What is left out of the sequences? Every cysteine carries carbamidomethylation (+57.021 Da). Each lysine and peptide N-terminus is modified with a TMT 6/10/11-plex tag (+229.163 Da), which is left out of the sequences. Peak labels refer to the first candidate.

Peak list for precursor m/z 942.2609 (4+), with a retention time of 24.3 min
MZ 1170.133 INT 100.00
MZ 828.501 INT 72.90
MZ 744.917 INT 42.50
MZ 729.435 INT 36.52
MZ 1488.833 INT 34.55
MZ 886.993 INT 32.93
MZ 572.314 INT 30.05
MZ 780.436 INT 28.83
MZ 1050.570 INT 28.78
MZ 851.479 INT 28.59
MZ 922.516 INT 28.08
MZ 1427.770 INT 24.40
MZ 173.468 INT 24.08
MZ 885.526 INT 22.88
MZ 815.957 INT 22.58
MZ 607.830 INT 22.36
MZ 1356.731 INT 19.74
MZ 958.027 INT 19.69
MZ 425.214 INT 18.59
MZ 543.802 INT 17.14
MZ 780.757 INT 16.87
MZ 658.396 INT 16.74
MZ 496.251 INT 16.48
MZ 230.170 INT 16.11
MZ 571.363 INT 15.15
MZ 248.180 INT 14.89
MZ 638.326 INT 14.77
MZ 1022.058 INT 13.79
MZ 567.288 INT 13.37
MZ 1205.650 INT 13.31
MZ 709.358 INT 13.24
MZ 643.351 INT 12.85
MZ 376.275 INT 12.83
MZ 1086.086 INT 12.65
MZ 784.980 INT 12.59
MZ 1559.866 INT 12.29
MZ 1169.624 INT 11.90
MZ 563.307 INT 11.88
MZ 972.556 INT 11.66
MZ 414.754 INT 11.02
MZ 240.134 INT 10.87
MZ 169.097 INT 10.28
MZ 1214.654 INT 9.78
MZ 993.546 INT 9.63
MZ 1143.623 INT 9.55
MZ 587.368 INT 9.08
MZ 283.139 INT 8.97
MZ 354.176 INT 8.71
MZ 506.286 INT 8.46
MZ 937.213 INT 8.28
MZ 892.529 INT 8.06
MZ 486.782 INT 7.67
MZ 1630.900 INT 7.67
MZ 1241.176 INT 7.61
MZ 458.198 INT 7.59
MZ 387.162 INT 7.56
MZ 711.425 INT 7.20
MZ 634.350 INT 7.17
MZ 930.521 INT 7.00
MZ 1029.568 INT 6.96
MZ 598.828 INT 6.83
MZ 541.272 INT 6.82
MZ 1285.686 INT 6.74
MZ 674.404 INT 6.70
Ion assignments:
mz,ion
376.275,y1 +K
1488.833,y9
744.917,y9^2+
1559.866,y10 +A
780.436,y10^2+
1630.900,y11 +A
815.957,y11^2+
851.479,y12^2+ +A
886.993,y13^2+ +A
922.516,y14^2+ +A
958.027,y15^2+ +A
993.546,y16^2+ +A
1022.058,y17^2+ +G
1050.570,y18^2+ +G
1086.086,y19^2+ +A
1170.133,y21^2+ +PA
1205.650,y22^2+ +A
1241.176,y23^2+ +A
571.363,b3 +DLL
658.396,b4 +S
729.435,b5 +A
828.501,b6 +V
885.526,b7 +G
972.556,b8 +S
1029.568,b9 +G
1143.623,b11 +GG
1214.654,b12 +A
1285.686,b13 +A
1356.731,b14 +A
1427.770,b15 +A
711.425,b5-H2O
169.097,int. AP
240.134,int. AAP
354.176,int. PAAGG
425.214,int. PAAGGA
230.170,tag ion
Peptide matches:
- DLLSAVGSGGGAAAAPAAGGAAAAAAAPAEEAKEEK (0.99)
Mods: only the fixed ones
Formula: C153[13C]12H272N41[15N]3O55
Bond coverage: 24 of 35
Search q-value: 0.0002
Source protein: Large ribosomal subunit protein P1 (CTHT_0063710, G0SEG9)
Residues: 58-93
Protein's organism: Chaetomium thermophilum
Precursor neutral mass: 3765.014 Da

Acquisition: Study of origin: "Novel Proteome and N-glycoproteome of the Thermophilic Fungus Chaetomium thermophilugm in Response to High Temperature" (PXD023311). The sample derives from Thermochaetoides thermophila. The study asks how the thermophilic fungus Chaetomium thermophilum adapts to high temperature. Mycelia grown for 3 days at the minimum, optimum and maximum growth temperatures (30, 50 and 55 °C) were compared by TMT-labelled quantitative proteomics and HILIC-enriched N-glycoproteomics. The sample: strain: CGMCC 3.17990; material: mycelium; medium: CCM medium; time: 3 days growth; temperature: 30, 50 and 55 °C mixed in one TMT set; fraction: 15. Digest: trypsin. Run on Q Exactive Plus, fragmented with HCD.